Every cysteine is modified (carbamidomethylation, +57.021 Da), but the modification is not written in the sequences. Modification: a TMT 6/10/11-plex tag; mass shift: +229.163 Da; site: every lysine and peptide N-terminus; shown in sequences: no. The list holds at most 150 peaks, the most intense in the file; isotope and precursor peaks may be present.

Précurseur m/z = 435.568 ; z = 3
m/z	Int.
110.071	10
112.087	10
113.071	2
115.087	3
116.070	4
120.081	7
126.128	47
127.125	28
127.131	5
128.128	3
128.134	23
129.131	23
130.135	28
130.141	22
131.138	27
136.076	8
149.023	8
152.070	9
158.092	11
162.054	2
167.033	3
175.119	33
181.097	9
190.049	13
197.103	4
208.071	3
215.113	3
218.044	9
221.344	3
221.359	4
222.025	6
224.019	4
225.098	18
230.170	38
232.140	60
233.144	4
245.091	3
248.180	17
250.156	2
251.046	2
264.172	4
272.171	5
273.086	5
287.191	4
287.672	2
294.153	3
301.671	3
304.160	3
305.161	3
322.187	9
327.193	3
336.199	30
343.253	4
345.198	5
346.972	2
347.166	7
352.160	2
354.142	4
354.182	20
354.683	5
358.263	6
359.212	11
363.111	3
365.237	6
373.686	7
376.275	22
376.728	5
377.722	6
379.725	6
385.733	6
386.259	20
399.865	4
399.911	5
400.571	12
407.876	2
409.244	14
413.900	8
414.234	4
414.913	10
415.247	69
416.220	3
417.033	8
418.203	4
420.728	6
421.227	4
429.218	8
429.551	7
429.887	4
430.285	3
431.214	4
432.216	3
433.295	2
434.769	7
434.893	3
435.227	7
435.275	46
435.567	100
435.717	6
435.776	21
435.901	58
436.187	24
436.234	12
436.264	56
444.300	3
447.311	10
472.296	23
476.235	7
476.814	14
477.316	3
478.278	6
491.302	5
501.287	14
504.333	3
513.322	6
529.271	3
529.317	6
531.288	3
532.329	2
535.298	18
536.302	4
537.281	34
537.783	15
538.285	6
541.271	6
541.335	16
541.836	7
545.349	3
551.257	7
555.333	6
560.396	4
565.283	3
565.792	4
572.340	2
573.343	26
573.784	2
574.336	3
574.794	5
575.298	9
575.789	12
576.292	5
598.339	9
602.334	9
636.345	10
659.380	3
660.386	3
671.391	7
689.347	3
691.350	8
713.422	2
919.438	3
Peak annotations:
ion	m/z
y1 +R	175.119
y2 +G	232.140
y3 +D	347.166
y5 +GF	551.257
y6++ +R	354.182
y8 +PD	919.438
b1 +G	287.191
b2 +V	386.259
b4 +PD	598.339
b5++ +R	377.722
b8++ +GFD	537.281
b9++ +G	565.792
y1-NH3	158.092
y2-NH3	215.113
y6-H2O	689.347
a2	358.263
precursor+++	435.567
R-NH3 immonium	112.087
F immonium	120.081
cleaved tag	230.170
tag reporter	126.128
tag reporter	127.125
tag reporter	127.131
tag reporter	128.128
tag reporter	128.134
tag reporter	129.131
tag reporter	130.135
tag reporter	130.141
tag reporter	131.138
y2 13C	233.144
y6++ 13C	354.683
precursor+++ 13C	435.901
precursor+++ 13C2	436.234
b8++ 13C	537.783
b8++ 13C2	538.285
Peptide call: GVPDRGFDGR (prob. 99%)
Modifications: only the fixed ones | Theoretical neutral mass: 1303.6836 Da | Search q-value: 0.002 | From protein: Large ribosomal subunit protein uL5 (rplE, A0A6P1ZE47) | Protein positions: 116-125 | Species: Oceanidesulfovibrio marinus | Neutral mass: 1303.682 Da | Residues whose order the peaks leave open: P3-D4, G6-F7

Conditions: Organism of origin: Oceanidesulfovibrio marinus. Proteins were subjected to digestion with trypsin. Instrument used: Q Exactive Plus. Fragmentation used: HCD.